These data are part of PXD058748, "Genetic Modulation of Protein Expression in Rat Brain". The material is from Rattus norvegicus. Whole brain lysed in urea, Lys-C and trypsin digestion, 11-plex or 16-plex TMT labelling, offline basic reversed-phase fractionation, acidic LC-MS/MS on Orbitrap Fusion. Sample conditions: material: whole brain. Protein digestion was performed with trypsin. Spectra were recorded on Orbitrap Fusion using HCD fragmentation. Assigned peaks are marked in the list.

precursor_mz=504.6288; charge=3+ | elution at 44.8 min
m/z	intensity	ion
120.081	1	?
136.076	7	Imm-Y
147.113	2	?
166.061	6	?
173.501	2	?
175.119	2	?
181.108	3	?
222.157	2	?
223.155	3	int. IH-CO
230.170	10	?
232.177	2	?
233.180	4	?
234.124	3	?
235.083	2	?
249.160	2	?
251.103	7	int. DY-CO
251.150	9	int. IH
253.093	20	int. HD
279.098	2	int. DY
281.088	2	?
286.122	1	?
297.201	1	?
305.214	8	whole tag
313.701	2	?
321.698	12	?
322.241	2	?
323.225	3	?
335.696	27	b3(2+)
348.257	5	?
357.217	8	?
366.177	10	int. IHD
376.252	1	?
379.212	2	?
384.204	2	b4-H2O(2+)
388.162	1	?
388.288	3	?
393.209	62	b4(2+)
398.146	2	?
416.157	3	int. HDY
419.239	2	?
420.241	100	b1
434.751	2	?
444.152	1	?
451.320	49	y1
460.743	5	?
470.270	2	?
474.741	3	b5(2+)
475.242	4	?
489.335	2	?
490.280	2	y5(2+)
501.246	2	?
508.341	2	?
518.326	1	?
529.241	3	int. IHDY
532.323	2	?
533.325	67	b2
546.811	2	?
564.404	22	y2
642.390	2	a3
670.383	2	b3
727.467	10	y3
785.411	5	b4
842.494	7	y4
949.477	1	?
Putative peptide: (tmtpro)-DIHDYIK(tmtpro) (high)
Chemical formula: C57[13C]14H112N12[15N]4O19; Monoisotopic mass: 1510.8641 Da; Cleavages seen: 6 of 6; Protein match: Protein unc-13 homolog C (Unc13c, Q62770); Species: Rattus norvegicus; Measured neutral mass: 1510.865 Da; Residues the ladder does not order: none